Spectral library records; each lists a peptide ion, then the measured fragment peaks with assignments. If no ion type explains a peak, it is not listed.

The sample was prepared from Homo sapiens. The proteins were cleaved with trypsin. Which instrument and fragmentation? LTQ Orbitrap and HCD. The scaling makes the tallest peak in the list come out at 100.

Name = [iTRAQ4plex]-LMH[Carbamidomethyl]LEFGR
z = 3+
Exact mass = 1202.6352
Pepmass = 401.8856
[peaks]
120.081, 49 = imm F;
145.108, 46 = cleaved tag;
158.092, 34 = y_1-NH3;
175.119, 26 = y_1;
215.114, 9 = y_2-NH3;
230.197, 13 = a_1;
232.140, 7 = y_2;
258.193, 28 = b_1;
292.161, 45 = b_3^2+;
362.182, 20 = y_3-NH3;
379.209, 100 = y_3;
408.212, 20 = y_6^2+;
413.225, 15 = b_5^2+;
439.213, 16 = internal MH[Carbamidomethyl]L;
473.732, 15 = y_7^2+;
490.241, 42 = y_4-H2O;
508.252, 87 = y_4;
583.315, 8 = b_3;
621.336, 90 = y_5;
815.417, 6 = y_6
END
Reliability: 90%